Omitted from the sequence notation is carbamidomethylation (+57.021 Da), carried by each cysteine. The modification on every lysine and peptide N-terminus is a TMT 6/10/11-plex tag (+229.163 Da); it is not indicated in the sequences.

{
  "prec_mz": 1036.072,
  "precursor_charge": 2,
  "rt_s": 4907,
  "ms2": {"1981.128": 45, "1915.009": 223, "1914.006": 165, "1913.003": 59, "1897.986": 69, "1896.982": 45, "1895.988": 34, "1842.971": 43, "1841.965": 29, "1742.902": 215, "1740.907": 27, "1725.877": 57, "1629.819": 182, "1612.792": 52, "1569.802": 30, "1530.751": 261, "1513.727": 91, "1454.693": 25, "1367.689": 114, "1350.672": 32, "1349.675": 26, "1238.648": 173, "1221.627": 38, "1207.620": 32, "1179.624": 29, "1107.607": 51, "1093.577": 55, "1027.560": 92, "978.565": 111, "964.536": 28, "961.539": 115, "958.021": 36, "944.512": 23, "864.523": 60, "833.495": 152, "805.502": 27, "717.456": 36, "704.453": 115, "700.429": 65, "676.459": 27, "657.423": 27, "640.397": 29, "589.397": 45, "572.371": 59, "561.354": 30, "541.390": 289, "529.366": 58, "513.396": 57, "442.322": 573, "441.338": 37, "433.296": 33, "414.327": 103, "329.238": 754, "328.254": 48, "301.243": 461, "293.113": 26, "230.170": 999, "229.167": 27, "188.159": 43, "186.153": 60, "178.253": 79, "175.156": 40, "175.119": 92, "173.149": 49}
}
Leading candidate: VIVYEMENFQGKR
Estimated probability: 99%
Modifications: only the fixed ones; Matched intensity: 80%; Backbone bonds with an ion: 11 of 12; Organism: Bos taurus; Measured neutral mass: 2070.129 Da; Residues the ladder does not order: G11-K12
What each peak is:
m/z 175.12: y1
m/z 230.17: tag ion
m/z 293.11: int(YE)
m/z 301.24: a1
m/z 329.24: b1
m/z 414.33: a2
m/z 442.32: b2
m/z 513.40: a3
m/z 541.39: b3
m/z 572.37: y3-NH3
m/z 589.40: y3
m/z 676.46: a4
m/z 700.43: y4-NH3
m/z 704.45: b4
m/z 717.46: y4
m/z 805.50: a5
m/z 833.50: b5
m/z 864.52: y5
m/z 961.54: y6-NH3
m/z 964.54: b6
m/z 978.57: y6
m/z 1027.56: p-NH3^2+
m/z 1093.58: b7
m/z 1107.61: y7
m/z 1179.62: a8
m/z 1207.62: b8
m/z 1221.63: y8-NH3
m/z 1238.65: y8
m/z 1349.68: y9-H2O
m/z 1350.67: y9-NH3
m/z 1367.69: y9
m/z 1513.73: y10-NH3
m/z 1530.75: y10
m/z 1612.79: y11-NH3
m/z 1629.82: y11
m/z 1725.88: y12-NH3
m/z 1742.90: y12

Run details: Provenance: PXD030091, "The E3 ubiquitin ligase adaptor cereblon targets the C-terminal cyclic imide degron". Species listed for the study: Homo sapiens and Bos taurus. The study maps C-terminal cyclic imide post-translational modifications in proteins and tests whether the E3 ligase adaptor cereblon recognises them as degrons. Proteomes of tissues (red blood cells, bovine lens) and human cell lines were profiled by TMT-labelled quantitative proteomics to see how cereblon regulates these modifications globally. Recorded for this sample: material: eye lens; extract: tryptic peptides, high-pH reversed-phase fraction; fraction: 4. The digesting enzyme was trypsin. MS/MS on Orbitrap Fusion Lumos, fragmentation by HCD.